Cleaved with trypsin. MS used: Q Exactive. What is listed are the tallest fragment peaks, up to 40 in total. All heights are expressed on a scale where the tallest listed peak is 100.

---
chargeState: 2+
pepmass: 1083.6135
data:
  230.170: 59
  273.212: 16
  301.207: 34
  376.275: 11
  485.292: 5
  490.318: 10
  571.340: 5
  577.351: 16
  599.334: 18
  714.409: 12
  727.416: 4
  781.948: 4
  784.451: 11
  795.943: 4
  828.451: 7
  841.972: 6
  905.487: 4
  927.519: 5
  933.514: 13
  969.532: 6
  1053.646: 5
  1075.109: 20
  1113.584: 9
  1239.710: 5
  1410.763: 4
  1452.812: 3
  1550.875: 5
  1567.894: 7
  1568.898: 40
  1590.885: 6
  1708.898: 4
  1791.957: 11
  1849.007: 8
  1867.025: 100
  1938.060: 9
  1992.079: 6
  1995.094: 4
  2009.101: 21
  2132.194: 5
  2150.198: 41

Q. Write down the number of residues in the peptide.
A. 14 residues.

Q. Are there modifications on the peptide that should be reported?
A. Yes. To be listed: a TMT 6/10/11-plex tag on the N-terminus, a TMT 6/10/11-plex tag on K6 and a TMT 6/10/11-plex tag on K14.

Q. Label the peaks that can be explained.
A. 376.28 [y1 +K[TMT6plex]], 490.32 [y2 +N], 577.35 [y3 +S], 714.41 [y4 +H], 828.45 [y5 +N], 927.52 [y6 +V], 1113.58 [y8 +GE], 1567.89 [y10 +PK[TMT6plex]], 784.45 [y10++], 933.51 [y13++ +PSN], 301.21 [b1 +[TMT6plex]-A], 485.29 [b3 +PS], 599.33 [b4 +N], 1053.65 [b6 +PK[TMT6plex]], 1239.71 [b8 +GE], 1452.81 [b10 +VN], 727.42 [y9-NH3++], 1550.88 [y10-NH3], 1849.01 [y13-NH3], 273.21 [a1], 571.34 [a4], 1075.11 [prec-NH3++], 230.17 [intact tag]

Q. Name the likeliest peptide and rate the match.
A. [TMT6plex]-APSNPK[TMT6plex]GEVNHSNK[TMT6plex] 0.99

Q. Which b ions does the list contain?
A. b1, b3, b4, b6, b8 and b10.